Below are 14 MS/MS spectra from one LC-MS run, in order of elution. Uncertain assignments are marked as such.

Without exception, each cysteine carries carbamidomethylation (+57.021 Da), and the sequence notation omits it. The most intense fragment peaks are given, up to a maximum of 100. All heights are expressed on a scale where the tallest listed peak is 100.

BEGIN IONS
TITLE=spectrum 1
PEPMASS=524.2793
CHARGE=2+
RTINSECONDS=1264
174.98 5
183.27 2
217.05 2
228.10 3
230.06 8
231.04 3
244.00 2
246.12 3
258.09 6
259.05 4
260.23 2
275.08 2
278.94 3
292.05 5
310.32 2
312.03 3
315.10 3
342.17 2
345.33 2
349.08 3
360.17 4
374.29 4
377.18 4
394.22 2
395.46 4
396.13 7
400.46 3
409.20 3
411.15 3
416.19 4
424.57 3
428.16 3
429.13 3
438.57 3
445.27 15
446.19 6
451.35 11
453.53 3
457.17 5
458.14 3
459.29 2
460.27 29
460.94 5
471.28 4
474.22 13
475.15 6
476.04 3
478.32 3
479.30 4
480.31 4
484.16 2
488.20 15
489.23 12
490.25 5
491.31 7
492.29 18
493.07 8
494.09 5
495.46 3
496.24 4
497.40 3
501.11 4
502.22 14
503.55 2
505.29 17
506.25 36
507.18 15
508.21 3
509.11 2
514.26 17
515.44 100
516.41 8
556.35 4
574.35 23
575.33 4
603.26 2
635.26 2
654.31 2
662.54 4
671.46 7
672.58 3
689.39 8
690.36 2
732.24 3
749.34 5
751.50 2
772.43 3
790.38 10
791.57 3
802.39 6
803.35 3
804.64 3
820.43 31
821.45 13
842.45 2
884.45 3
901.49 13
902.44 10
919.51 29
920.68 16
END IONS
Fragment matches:
  246.12 y2
  377.18 y3
  506.25 y4
  635.26 y5
  749.34 y6
  820.43 y7
  919.51 y8
  460.27 y8^2+
  671.46 b6
  901.49 b8
  488.20 y4-H2O
  654.31 b6-NH3
  884.45 b8-NH3
  451.35 b8^2+ or y8-H2O^2+
  515.44 prec-H2O^2+
  507.18 y4 isotope
  672.58 b6 isotope
  821.45 y7 isotope
  920.68 y8 isotope
Top hit: KVANEEMVK [confident]
Formula: C44H78N12O15S | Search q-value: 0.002 | Protein: Uncharacterized protein YpuA (DUF1002 family) (HNR31_000063, A0A7W0BYD4) | Order not fixed by the main ion series: none

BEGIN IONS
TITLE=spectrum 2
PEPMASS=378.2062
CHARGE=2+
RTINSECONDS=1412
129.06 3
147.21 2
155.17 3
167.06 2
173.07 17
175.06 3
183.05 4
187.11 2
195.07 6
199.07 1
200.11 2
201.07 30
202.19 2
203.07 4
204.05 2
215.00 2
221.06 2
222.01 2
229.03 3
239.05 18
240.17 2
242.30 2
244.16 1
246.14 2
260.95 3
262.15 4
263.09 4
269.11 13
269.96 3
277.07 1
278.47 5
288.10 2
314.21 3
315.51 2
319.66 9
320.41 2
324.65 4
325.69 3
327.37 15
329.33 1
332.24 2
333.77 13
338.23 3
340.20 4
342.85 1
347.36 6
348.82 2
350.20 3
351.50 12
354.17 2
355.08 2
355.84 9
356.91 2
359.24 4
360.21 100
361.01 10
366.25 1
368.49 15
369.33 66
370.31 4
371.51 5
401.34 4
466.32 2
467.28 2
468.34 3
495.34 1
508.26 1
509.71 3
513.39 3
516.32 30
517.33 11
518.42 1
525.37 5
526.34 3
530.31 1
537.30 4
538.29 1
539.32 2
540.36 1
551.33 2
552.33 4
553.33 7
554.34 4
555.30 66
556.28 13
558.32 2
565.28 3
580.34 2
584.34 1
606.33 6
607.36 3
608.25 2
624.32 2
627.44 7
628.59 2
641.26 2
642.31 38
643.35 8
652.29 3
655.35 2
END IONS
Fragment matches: no ion series assigned
Top hit: unknown

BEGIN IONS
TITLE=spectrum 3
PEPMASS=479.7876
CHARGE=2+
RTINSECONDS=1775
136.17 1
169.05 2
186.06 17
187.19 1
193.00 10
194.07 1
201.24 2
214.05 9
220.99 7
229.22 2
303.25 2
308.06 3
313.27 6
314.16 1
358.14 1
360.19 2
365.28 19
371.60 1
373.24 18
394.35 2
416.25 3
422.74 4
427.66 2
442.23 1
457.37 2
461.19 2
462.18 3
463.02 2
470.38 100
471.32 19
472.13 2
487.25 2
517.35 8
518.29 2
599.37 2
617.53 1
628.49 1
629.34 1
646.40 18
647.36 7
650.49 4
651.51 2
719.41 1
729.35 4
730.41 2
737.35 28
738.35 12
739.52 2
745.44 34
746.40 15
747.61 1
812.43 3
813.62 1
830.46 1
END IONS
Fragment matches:
  416.25 y3
  517.35 y4
  646.40 y5
  745.44 y6
  373.24 y6^2+
  422.74 y7^2+
  214.05 b2
  313.27 b3
  442.23 b4
  812.43 b7
  186.06 a2
  470.38 prec-H2O^2+
  518.29 y4 isotope
  647.36 y5 isotope
  746.40 y6 isotope
  813.62 b7 isotope
Top hit: NVVETLRK [confident]
Formula: C41H75N13O13 | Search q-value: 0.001 | Protein: ATP synthase subunit alpha (atpA, A0A7W0BYE1) | Order not fixed by the main ion series: L6-R7

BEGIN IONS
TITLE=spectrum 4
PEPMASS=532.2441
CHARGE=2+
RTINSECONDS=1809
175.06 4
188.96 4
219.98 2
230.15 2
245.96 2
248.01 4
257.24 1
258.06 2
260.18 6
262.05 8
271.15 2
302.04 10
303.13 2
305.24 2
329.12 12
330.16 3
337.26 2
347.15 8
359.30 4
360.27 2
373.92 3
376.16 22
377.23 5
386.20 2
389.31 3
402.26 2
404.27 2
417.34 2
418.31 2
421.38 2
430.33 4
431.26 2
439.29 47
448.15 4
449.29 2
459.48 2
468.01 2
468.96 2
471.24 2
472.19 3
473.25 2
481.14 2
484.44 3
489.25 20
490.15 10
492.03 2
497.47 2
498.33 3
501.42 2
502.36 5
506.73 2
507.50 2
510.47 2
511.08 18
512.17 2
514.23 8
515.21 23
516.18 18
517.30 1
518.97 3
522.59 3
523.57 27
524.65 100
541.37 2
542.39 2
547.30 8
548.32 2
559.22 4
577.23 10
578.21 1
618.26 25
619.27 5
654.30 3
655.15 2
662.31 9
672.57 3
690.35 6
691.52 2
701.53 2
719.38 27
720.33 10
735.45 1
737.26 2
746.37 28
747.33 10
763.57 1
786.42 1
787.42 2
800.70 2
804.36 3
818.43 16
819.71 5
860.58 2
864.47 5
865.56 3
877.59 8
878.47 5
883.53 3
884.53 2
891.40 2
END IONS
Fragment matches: no ion series assigned
Top hit: unknown

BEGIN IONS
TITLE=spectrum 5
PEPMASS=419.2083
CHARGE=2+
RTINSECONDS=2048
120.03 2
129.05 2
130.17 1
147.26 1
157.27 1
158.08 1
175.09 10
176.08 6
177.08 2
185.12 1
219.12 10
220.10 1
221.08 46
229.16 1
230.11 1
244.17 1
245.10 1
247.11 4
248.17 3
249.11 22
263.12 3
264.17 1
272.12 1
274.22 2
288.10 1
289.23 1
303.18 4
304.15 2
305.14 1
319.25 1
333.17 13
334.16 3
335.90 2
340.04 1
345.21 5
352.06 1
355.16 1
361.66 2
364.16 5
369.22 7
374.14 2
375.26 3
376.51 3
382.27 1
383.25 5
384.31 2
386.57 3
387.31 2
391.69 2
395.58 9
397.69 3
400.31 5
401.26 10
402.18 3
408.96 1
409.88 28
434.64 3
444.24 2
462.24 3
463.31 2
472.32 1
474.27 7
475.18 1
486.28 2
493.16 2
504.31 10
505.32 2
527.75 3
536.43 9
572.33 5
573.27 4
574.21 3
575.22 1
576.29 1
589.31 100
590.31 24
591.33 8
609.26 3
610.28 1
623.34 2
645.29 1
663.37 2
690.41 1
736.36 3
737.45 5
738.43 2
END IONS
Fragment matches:
  175.09 y1
  274.22 y2
  345.21 y3
  474.27 y4
  589.31 y5
  736.36 y6
  249.11 b2
  364.16 b3
  572.33 y5-NH3
  221.08 a2
  120.03 immonium F
  590.31 y5 isotope
Top hit: TFDEAVR [probable]
Formula: C36H56N10O13 | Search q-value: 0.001 | Protein: Amidohydrolase (HNR31_001580, A0A7W0C050) | Order not fixed by the main ion series: none

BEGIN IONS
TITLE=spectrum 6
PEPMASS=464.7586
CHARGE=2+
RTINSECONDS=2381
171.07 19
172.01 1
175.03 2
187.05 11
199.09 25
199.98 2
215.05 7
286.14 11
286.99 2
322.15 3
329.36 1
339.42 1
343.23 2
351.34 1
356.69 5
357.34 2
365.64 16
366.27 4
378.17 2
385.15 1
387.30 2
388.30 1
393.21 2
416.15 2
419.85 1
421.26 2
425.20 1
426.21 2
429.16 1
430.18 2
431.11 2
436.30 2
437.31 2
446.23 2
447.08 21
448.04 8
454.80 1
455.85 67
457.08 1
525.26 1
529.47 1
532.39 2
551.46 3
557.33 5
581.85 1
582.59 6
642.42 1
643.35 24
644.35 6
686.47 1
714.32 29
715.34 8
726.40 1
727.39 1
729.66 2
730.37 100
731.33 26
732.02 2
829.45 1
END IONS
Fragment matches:
  643.35 y5
  322.15 y5^2+
  730.37 y6
  365.64 y6^2+
  199.09 b2
  286.14 b3
  356.69 y6-H2O^2+
  171.07 a2
  455.85 prec-H2O^2+
  644.35 y5 isotope
  731.33 y6 isotope
Top hit: VVSPELER [possible]

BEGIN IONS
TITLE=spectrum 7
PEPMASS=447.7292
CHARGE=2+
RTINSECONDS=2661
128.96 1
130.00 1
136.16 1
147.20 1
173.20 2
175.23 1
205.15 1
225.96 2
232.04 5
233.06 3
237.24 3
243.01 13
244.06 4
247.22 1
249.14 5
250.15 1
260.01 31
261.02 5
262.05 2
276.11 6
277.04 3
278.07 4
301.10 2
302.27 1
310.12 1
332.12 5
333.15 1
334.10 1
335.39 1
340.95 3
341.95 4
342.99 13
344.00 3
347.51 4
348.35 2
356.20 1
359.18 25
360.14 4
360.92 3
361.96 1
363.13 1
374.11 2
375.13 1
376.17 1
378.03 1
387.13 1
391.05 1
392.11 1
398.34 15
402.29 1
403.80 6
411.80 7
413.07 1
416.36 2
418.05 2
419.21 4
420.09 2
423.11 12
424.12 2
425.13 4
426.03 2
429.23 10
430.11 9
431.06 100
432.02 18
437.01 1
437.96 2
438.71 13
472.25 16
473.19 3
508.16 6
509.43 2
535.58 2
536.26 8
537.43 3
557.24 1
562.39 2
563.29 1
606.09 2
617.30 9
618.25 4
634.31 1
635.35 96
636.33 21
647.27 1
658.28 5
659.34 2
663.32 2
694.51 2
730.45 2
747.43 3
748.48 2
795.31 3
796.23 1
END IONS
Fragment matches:
  359.18 y3
  472.25 y4
  635.35 y5
  795.31 y6
  398.34 y6^2+
  260.01 b2
  423.11 b3
  536.26 b4
  617.30 y5-H2O
  243.01 b2-NH3
  232.04 a2
  438.71 prec-H2O^2+
  360.14 y3 isotope
  424.12 b3 isotope
  473.19 y4 isotope
  537.43 b4 isotope
  636.33 y5 isotope
  796.23 y6 isotope
Top hit: VCYIPSR [probable]
Formula: C39H63N11O11S | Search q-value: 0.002 | Protein: Thymidylate synthase (HNR31_002159, A0A7V9Z7C9) | Order not fixed by the main ion series: P5-R7

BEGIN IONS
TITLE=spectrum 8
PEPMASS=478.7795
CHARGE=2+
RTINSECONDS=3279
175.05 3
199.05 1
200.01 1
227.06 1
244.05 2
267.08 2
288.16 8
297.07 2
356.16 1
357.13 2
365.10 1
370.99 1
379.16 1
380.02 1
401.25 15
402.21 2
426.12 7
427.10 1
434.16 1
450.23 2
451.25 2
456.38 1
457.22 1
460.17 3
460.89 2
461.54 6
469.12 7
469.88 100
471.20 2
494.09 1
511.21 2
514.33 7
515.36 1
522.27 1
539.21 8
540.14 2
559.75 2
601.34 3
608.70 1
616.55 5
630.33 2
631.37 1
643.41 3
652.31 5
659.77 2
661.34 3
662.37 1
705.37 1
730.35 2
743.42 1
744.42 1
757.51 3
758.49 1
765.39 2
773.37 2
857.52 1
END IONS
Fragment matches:
  175.05 y1
  288.16 y2
  401.25 y3
  514.33 y4
  643.41 y5
  757.51 y6
  297.07 b3-NH3
  426.12 b4-NH3
  539.21 b5-NH3
  652.31 b6-NH3
  469.88 prec-H2O^2+
  402.21 y3 isotope
  427.10 b4-NH3 isotope
  515.36 y4 isotope
  540.14 b5-NH3 isotope
  758.49 y6 isotope
Top hit: QANEILLR [probable]
Formula: C41H73N13O13 | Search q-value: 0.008 | Protein: Adenylosuccinate lyase (HNR31_003655, A0A7W0C076) | Order not fixed by the main ion series: Q1-A2

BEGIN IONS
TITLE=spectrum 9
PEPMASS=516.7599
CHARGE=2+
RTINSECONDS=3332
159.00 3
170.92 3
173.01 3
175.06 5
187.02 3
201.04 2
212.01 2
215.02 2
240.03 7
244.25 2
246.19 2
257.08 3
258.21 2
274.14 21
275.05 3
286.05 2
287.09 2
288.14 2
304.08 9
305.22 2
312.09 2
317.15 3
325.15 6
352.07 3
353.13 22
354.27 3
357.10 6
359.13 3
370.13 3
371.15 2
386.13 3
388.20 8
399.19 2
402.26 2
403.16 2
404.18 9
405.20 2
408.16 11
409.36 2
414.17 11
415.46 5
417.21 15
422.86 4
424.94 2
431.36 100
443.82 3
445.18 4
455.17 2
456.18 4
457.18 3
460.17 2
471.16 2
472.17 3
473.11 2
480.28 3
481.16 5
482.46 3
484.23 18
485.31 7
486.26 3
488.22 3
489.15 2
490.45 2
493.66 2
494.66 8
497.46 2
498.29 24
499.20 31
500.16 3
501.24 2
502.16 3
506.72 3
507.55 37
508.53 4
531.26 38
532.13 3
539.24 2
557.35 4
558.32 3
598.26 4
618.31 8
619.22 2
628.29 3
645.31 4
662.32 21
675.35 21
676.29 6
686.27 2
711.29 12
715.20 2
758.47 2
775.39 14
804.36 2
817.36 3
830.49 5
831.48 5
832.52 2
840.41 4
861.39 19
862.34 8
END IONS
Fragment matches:
  175.06 y1
  304.08 y2
  417.21 y3
  531.26 y4
  662.32 y5
  775.39 y6
  502.16 b4
  287.09 y2-NH3
  645.31 y5-NH3
  240.03 b2-H2O
  353.13 b3-H2O
  484.23 b4-H2O
  598.26 b5-H2O
  711.29 b6-H2O
  840.41 b7-H2O
  507.55 prec-H2O^2+
  485.31 b4-H2O isotope
  532.13 y4 isotope
Top hit: EQLMNLER [probable]
Formula: C42H73N13O15S | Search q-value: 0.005 | Protein: DNA ligase (ligA, A0A7W0C0I8) | Order not fixed by the main ion series: E1-Q2

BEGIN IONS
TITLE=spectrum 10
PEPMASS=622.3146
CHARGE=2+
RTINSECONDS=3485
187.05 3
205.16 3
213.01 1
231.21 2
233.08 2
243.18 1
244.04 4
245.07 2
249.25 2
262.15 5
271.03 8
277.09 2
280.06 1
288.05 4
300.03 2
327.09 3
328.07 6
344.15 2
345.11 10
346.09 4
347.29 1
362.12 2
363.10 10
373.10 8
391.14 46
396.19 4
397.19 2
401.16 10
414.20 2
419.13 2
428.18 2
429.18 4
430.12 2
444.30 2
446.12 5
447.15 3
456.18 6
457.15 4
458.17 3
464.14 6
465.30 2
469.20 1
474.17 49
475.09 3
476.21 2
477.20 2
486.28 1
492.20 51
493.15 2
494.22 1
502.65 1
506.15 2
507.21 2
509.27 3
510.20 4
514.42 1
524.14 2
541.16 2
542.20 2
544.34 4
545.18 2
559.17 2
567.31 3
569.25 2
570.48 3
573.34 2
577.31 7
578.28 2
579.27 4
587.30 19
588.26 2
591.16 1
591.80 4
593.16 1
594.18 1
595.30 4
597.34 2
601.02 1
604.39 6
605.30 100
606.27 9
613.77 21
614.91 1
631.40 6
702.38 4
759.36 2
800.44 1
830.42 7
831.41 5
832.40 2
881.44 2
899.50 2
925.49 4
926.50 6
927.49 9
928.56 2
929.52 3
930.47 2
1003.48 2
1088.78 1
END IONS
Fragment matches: no ion series assigned
Top hit: unknown

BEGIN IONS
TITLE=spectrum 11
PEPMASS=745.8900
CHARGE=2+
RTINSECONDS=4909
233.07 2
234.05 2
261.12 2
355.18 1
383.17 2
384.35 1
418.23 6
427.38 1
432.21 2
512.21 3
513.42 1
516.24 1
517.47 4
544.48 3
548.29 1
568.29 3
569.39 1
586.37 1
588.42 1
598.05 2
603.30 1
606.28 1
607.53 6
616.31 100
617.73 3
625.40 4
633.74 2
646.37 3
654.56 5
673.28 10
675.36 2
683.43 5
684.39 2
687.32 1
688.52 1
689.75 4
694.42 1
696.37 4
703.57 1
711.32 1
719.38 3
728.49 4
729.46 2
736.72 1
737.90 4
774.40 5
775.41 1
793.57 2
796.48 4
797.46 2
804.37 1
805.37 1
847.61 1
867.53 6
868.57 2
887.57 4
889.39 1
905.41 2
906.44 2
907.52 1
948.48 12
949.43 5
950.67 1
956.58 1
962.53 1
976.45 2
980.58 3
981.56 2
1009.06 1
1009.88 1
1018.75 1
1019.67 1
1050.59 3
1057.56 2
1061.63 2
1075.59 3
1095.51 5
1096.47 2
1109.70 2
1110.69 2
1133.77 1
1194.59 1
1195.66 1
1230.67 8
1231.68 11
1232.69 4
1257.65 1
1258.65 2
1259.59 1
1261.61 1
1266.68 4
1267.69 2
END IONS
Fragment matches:
  418.23 y4
  675.36 y6
  905.41 y8
  1230.67 y11
  616.31 y11^2+
  261.12 b2
  887.57 y8-H2O
  568.29 b5-H2O
Top hit: IFPDLTEEQAISK [probable]
Formula: C67H107N15O23 | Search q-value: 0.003 | Protein: Aminopeptidase (HNR31_001884, A0A7W0C037) | Order not fixed by the main ion series: I1-F2, P3-L5, T6-E7, E8-Q9, A10-K13

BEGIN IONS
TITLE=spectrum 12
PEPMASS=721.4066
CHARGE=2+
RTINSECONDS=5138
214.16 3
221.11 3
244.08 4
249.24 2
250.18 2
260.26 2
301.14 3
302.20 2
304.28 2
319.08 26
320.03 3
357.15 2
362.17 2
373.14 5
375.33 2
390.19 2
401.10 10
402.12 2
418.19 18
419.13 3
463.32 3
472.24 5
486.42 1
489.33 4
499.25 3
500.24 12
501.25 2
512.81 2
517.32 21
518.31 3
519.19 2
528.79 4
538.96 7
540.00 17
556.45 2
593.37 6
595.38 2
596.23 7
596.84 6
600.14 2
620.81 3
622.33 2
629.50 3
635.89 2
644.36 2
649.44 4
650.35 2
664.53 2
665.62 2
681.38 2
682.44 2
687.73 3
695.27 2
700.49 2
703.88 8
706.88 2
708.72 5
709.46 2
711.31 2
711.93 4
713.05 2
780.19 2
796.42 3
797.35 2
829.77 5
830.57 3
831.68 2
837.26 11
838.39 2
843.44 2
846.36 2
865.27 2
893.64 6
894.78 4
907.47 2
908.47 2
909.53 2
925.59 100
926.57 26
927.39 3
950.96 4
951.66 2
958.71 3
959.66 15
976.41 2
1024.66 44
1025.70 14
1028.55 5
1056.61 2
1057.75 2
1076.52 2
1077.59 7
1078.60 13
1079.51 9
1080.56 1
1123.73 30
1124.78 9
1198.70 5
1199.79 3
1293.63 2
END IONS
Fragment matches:
  244.08 y2
  357.15 y3
  700.49 y6
  925.59 y8
  463.32 y8^2+
  1024.66 y9
  1123.73 y10
  319.08 b3
  418.19 b4
  517.32 b5
  1198.70 b11
  682.44 y6-H2O
  301.14 b3-H2O
  401.10 b4-NH3
  499.25 b5-H2O
  500.24 b5-NH3
  390.19 a4
  489.33 a5
  402.12 b4-NH3 isotope
  419.13 b4 isotope
  501.25 b5-NH3 isotope
  518.31 b5 isotope
  926.57 y8 isotope
  1025.70 y9 isotope
  1124.78 y10 isotope
  1199.79 b11 isotope
Top hit: NGFVVPQTLELPK [confident]
Formula: C67H108N16O19 | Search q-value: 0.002 | Protein: Germination protein M (HNR31_000457, A0A7V9Z4C2) | Order not fixed by the main ion series: N1-F3, P6-Q7, T8-E10, P12-K13

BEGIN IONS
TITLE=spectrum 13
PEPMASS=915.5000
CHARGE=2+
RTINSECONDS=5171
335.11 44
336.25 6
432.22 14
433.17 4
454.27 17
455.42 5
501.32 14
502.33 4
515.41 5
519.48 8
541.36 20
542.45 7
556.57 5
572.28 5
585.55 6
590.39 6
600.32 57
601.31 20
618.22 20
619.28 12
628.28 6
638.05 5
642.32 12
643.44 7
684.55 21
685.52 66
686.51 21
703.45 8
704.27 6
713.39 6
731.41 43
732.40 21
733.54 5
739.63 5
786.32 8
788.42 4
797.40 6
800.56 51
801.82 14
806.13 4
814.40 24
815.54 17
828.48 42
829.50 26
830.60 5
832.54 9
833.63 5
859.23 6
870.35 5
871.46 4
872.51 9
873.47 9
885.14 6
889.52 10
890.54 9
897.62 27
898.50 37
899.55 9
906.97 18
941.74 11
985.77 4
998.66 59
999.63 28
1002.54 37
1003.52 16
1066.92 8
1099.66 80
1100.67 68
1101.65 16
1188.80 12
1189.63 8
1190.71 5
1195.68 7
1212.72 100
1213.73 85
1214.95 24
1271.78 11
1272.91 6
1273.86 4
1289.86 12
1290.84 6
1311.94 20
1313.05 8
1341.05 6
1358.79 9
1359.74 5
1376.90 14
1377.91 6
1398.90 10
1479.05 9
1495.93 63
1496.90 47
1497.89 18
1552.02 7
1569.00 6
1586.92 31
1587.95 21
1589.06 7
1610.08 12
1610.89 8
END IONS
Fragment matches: no ion series assigned
Top hit: no reliable match

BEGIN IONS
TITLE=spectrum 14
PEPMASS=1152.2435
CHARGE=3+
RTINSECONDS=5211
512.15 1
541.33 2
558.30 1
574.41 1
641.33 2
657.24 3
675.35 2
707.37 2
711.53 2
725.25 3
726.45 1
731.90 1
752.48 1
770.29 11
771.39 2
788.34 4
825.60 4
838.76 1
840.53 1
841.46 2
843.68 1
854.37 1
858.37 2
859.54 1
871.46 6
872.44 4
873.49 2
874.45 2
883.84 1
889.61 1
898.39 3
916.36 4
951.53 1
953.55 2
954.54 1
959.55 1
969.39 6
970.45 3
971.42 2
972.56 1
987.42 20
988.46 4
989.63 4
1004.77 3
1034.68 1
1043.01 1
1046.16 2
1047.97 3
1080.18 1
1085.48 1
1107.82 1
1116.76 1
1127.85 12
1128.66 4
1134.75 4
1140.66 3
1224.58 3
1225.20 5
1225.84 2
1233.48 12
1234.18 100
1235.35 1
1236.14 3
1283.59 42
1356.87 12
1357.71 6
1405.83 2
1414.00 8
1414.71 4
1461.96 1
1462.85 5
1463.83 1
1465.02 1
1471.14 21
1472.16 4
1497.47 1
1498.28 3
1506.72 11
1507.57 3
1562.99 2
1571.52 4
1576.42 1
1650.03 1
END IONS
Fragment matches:
  1462.85 y12
  1046.16 y18^2+
  1127.85 y19^2+
  1233.48 y21^2+
  1283.59 y22^2+
  1356.87 y23^2+
  1414.00 y24^2+
  1506.72 y26^2+
  1224.58 y21-H2O^2+
  725.25 b7-NH3
  871.46 b8-H2O
  987.42 b18-H2O^2+
  1471.14 y25^2+ or b26^2+
  1463.83 y12 isotope
Top hit: EALEANNFVPDYLTLDADKLEGTYTRLPER at M+1 [probable]
Formula: C153H237N39O52 | Order not fixed by the main ion series: E1-E4, A5-N6, P10-D11, L13-D18, K19-R30

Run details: The sample under study is from Thermaerobacillus caldiproteolyticus. Secreted proteases of a thermophilic deep-sea hydrothermal vent bacterium were surveyed to understand its role in organic nitrogen degradation. The strain was grown in casein medium and the culture supernatant proteome was analysed in a single run. Culture supernatant after 12 h at 55°C in casein medium; proteins precipitated with TCA/acetone, denatured in guanidine-HCl, reduced, alkylated, trypsin digested, ZipTip C18 desalted; LC-MS/MS on LTQ Orbitrap Elite. The sample: strain: 1A02591; material: culture supernatant (secretome); medium: casein medium (0.3% casein, 0.2% yeast extract, artificial seawater, pH 7.5); time: 12 h growth at 55°C; extract: TCA/acetone precipitated proteins, trypsin digest; genome: JAEILW000000000. Digestion protease: trypsin. Acquisition: CID on LTQ Orbitrap Elite. Fragment tolerance: 0.5 m/z.